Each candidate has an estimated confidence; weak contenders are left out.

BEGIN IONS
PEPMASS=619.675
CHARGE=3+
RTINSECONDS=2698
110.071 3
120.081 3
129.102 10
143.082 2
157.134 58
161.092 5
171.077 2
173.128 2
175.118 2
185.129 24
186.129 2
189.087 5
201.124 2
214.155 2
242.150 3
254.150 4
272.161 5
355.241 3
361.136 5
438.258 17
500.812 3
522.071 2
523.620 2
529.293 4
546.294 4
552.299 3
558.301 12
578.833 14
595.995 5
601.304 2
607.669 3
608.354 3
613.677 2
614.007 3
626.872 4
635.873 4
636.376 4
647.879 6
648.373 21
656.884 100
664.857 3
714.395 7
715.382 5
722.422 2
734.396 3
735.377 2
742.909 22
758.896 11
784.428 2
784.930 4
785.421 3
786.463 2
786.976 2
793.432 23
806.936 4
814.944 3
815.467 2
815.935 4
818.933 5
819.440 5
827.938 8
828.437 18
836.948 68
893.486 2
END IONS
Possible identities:
  ALSTGDPSQPVRLFRGR 99%
Modified residues: none
Chemical formula: C80H133N27O24
Explained intensity: 76%
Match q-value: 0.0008
Species: Homo sapiens
Explained peaks:
mz,ion
175.118,y1
500.812,y8++
608.354,y10++
656.884,y11++
714.395,y12++
742.909,y13++
793.432,y14++
529.293,y14+++
836.948,y15++
558.301,y15+++
893.486,y16++
595.995,y16+++
185.129,b2
272.161,b3
647.879,y11-H2O++
648.373,y11-NH3++
734.396,y13-NH3++
784.428,y14-H2O++
827.938,y15-H2O++
828.437,y15-NH3++
254.150,b3-H2O
157.134,a2
613.677,precursor-H2O+++
161.092,int(ST-CO)
171.077,int(ST-H2O)
173.128,int(LS-CO)
189.087,int(ST)
201.124,int(LS)
361.136,int(STGD)
120.081,immonium F
186.129,b2 M+1
614.007,precursor-H2O+++ M+1
784.930,y14-H2O++ M+1

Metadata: The study's record names Escherichia coli and Homo sapiens. Sample details: strain: A549; material: cells. The peptides were not produced by a protease digestion step. The instrument was Orbitrap Exploris 480, and the fragmentation method was HCD.